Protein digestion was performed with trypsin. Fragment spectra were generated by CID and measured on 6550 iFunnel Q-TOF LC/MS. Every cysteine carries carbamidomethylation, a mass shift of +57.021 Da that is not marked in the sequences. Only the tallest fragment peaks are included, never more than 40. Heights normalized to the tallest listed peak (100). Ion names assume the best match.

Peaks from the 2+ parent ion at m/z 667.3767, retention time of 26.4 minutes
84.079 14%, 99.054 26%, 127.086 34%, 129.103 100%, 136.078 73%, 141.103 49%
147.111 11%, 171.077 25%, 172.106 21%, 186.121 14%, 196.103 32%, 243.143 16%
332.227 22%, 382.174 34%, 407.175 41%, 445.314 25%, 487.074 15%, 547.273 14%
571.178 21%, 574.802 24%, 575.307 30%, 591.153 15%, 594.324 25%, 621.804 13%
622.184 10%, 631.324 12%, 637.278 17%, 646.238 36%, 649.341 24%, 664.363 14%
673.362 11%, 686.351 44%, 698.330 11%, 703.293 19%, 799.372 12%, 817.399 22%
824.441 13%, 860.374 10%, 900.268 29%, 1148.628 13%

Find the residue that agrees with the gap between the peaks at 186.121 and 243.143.
The gap comes to 57.022. The residue that fits is glycine (G), residue mass 57.021.

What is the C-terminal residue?
Lysine, written K.

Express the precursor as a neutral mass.
1332.739 Da, i.e. (m/z − 1.00728) × 2.

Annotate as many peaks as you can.
129.103 = y1-H2O | 136.078 = immonium Y | 445.314 = y4 | 594.324 = b12(2+) | 332.227 = y3 | 243.143 = b3 | 186.121 = b2 | 84.079 = immonium K-NH3 | 824.441 = y7 | 1148.628 = y11 | 147.111 = y1 | 673.362 = b7

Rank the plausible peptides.
GKGPGLYTDIGKK
Match confidence: firm
Competing matches: none

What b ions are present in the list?
b2, b3, b7 and b12.

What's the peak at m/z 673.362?
Identity of m/z 673.362: b7 - the first 7 residues (GKGPGLY), charge 1+.

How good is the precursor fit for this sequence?
Computed m/z 667.3774, giving -1.0 ppm error.

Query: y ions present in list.
y1, y3, y4, y7 and y11.